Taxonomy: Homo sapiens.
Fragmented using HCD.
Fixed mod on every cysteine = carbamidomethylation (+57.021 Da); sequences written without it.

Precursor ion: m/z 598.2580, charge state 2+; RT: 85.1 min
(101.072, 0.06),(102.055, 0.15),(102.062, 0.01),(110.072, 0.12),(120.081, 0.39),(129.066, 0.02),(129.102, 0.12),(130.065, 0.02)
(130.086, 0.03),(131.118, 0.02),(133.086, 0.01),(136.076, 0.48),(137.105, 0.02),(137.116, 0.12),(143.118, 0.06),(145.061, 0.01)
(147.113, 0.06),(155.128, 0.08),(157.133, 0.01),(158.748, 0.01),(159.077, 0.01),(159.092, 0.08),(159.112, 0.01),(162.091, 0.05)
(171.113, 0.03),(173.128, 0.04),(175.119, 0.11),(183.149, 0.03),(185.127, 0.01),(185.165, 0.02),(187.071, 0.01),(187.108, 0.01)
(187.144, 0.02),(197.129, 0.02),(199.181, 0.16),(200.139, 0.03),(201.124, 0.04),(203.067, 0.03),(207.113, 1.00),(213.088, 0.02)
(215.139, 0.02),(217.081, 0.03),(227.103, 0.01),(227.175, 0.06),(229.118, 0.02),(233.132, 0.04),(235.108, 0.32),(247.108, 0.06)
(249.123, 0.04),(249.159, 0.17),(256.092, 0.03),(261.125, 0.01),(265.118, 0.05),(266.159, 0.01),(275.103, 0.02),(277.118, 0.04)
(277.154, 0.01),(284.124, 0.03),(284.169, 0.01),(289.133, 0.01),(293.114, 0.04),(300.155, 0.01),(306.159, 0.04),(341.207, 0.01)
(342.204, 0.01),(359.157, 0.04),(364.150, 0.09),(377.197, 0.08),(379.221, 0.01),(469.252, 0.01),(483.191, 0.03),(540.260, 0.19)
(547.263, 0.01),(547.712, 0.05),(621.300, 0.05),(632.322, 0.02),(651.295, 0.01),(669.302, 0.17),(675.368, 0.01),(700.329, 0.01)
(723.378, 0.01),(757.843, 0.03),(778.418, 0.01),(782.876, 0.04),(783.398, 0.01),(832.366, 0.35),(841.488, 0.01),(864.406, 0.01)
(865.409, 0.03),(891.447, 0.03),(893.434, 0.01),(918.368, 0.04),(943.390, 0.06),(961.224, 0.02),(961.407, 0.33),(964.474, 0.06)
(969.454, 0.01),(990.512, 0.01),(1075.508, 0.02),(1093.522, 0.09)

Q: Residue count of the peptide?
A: 9 residues long.

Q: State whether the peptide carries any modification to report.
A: No, there is none to report.

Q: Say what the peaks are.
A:
m/z 102.055: Imm-E
m/z 120.081: Imm-F
m/z 136.076: Imm-Y
m/z 175.119: y1+
m/z 207.113: a2+
m/z 235.108: b2+
m/z 249.123: internal-FE-CO
m/z 265.118: internal-EY-CO
m/z 275.103: internal-EY-H2O
m/z 277.118: internal-FE
m/z 289.133: y2-NH3+
m/z 293.114: internal-EY
m/z 306.159: y2+
m/z 364.150: b3+
m/z 377.197: y3+
m/z 540.260: y4+
m/z 651.295: y5-H2O+
m/z 669.302: y5+
m/z 832.366: y6+
m/z 943.390: y7-H2O+
m/z 961.407: y7+

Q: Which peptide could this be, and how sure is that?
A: SFEYEYAMR
Assignment confidence: very high, 99%

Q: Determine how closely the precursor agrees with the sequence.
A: Compared with the calculated m/z (598.2581), the error amounts to -0.1 ppm.

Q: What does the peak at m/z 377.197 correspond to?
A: m/z 377.197 is y3+: the last 3 residues (AMR), charge 1+.